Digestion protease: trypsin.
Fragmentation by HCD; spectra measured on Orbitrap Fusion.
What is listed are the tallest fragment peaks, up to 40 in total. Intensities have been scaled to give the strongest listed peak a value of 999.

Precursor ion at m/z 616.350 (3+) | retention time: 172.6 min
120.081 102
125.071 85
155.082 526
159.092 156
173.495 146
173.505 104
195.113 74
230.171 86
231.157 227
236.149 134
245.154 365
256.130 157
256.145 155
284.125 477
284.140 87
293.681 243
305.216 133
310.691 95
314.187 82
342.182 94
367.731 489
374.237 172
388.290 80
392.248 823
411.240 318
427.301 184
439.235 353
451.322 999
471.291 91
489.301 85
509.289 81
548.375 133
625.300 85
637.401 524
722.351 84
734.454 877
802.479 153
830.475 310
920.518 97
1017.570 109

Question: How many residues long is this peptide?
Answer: The peptide has 11 residues.

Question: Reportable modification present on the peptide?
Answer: Yes, list a TMTpro tag on the N-terminus and a TMTpro tag on K11.

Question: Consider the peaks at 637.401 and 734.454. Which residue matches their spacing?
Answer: A gap of 97.053 fits proline (P), residue mass 97.053.

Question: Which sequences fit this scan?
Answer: (+304.21)-SPPPFPGEPWK(+304.21) (99%)

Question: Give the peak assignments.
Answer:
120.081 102 imm(F)
125.071 85 ?
155.082 526 internal-PG
159.092 156 imm(W)
173.495 146 ?
173.505 104 ?
195.113 74 internal-PP
230.171 86 ?
231.157 227 ?
236.149 134 ?
245.154 365 ?
256.130 157 ?
256.145 155 internal-PW-CO
284.125 477 internal-PGE
284.140 87 internal-PW
293.681 243 ?
305.216 133 whole tag
310.691 95 y2-NH3^2
314.187 82 ?
342.182 94 internal-PPF
367.731 489 y3^2
374.237 172 ?
388.290 80 ?
392.248 823 b1
411.240 318 ?
427.301 184 ?
439.235 353 internal-PPPF
451.322 999 y1
471.291 91 b2-H2O
489.301 85 b2
509.289 81 y6^2
548.375 133 ?
625.300 85 internal-PPFPGE
637.401 524 y2
722.351 84 ?
734.454 877 y3
802.479 153 a5
830.475 310 b5
920.518 97 y5
1017.570 109 y6

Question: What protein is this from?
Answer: Heat shock protein beta-8 (Hspb8, Q9JK92), residues 87 to 97.

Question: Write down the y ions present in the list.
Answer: y1, y2, y3, y5 and y6.

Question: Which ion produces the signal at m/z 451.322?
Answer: m/z 451.322 is y1: the last residue (K), charge 1+.